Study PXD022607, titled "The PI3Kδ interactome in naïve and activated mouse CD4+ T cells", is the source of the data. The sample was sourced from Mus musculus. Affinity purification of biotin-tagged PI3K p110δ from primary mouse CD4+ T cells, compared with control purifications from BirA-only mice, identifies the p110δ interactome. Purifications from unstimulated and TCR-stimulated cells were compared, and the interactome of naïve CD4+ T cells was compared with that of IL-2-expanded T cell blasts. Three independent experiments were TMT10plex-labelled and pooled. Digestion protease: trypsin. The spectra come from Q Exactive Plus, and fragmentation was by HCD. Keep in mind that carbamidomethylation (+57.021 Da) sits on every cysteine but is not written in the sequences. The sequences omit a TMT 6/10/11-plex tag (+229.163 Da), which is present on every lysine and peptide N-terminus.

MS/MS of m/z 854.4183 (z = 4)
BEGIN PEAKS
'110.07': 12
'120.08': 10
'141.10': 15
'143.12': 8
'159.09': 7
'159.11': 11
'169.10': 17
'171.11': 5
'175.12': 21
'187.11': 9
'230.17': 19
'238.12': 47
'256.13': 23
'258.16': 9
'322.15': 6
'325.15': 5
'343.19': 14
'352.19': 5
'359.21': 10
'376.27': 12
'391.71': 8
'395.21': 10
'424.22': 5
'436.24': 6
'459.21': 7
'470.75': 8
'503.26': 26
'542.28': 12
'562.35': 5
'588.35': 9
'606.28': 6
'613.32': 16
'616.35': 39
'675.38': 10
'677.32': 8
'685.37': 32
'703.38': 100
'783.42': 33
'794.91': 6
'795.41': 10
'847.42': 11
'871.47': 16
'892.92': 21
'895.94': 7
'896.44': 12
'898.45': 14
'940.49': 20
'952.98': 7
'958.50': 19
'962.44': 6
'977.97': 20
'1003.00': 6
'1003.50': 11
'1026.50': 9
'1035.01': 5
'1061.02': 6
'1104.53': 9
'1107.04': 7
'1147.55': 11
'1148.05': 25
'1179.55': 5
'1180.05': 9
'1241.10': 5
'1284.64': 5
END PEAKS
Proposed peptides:
1. EGSLSPASVSSDTLSDLGISGLQDGLAFHM[Oxidation]R, carrying a sodium ion in place of a proton (+21.982 Da) at an undetermined site [90%]
Taxon: Mus musculus
Ion assignments: 175.12 [y1], 322.15 [y2], 459.21 [y3], 606.28 [y4], 677.32 [y5], 847.42 [y7], 424.22 [y7++], 962.44 [y8], 1035.01 [y19++], 1179.55 [y22++], 359.21 [b1], 503.26 [b3], 616.35 [b4], 703.38 [b5], 871.47 [b7], 958.50 [b8], 258.16 [y2-CH4SO], 395.21 [y3-CH4SO], 542.28 [y4-CH4SO], 613.32 [y5-CH4SO], 783.42 [y7-CH4SO], 898.45 [y8-CH4SO], 1026.50 [y9-CH4SO], 1003.00 [y19-CH4SO++], 1147.55 [y22-CH4SO++], 685.37 [b5-H2O], 940.49 [b8-H2O], 588.35 [a4], 675.38 [a5], 141.10 [internal PA-CO], 143.12 [internal LG-CO], 159.11 [internal SV-CO], 169.10 [internal PA], 171.11 [internal LG], 187.11 [internal SV], 238.12 [internal SPA-H2O], 256.13 [internal SPA], 110.07 [Imm-H], 120.08 [Imm-F], 230.17 [intact tag], 1003.50 [y19-CH4SO++ isotope], 1148.05 [y22-CH4SO++ isotope], 1180.05 [y22++ isotope]